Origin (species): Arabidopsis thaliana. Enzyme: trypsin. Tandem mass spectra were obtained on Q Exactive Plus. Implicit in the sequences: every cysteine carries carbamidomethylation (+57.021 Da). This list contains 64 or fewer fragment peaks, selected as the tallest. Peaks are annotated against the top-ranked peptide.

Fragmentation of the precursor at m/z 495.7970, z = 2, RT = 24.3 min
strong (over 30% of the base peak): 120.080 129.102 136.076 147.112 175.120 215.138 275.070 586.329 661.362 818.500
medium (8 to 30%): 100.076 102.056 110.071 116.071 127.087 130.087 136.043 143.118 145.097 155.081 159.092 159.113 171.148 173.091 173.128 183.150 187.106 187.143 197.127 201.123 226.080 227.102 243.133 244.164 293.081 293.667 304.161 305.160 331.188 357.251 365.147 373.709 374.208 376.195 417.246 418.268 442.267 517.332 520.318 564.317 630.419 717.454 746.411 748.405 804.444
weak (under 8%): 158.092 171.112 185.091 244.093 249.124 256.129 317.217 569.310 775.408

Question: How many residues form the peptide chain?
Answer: A total of 10 residues.

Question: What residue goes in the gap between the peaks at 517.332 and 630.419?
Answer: The step is 113.087; leucine or isoleucine (L/I) has residue mass 113.084 and matches it.

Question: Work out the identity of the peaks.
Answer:
y1-H2O	129.102
y1-NH3	130.087
a2	145.097
y1	147.112
b2-H2O	155.081
b2	173.091
b3-H2O	256.129
y3	317.217
y4	418.268
y5	517.332
y6	630.419
y7	717.454
y8	818.500

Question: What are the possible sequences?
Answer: ATTSLVTGLK (prob. 0.99)